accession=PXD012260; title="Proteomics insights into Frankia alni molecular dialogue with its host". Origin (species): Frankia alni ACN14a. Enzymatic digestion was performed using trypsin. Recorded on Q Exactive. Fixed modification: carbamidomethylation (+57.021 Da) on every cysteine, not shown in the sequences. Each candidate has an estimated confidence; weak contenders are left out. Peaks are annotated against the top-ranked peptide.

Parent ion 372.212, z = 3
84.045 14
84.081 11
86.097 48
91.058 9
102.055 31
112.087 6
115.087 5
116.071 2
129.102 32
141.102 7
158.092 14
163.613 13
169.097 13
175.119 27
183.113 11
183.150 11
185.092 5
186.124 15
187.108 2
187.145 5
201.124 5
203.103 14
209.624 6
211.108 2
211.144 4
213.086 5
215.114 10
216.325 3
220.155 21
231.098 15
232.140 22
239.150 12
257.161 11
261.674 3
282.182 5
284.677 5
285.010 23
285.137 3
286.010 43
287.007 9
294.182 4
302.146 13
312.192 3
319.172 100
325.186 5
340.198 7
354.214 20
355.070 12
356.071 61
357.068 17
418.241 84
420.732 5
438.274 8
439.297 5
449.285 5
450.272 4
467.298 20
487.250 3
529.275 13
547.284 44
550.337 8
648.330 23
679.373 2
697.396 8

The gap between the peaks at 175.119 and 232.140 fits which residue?
Gap of 57.021 observed, consistent with residue mass 57.021 for glycine (G).

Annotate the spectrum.
175.119 = y1 +R | 232.140 = y2 +G | 319.172 = y3 +S | 418.241 = y4 +V | 209.624 = y4^2 | 547.284 = y5 +E | 648.330 = y6 +T | 186.124 = b2 +GK | 257.161 = b3 +A | 354.214 = b4 +P | 467.298 = b5 +I | 284.677 = b6^2 +T | 158.092 = y1-NH3 | 215.114 = y2-NH3 | 302.146 = y3-NH3 | 529.275 = y5-H2O | 420.732 = y8-H2O^2 | 169.097 = b2-NH3 | 239.150 = b3-H2O | 449.285 = b5-H2O | 450.272 = b5-NH3 | 550.337 = b6-H2O | 679.373 = b7-H2O | 183.150 = int. PI-CO | 187.108 = int. VS | 203.103 = int. TE-CO | 211.144 = int. PI | 213.086 = int. TE-H2O | 231.098 = int. TE | 282.182 = int. API | 294.182 = int. PIT-H2O | 312.192 = int. PIT | 84.045 = imm E-H2O | 84.081 = imm K-NH3 | 86.097 = imm L/I | 102.055 = imm E | 112.087 = imm R-NH3

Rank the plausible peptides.
GKAPITEVSGR
Posterior probability: 99%
Close rivals: n/a

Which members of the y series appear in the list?
y1, y2, y3, y4, y5 and y6.

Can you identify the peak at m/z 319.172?
The signal at m/z 319.172 is annotated y3: the last 3 residues (SGR), charge 1+.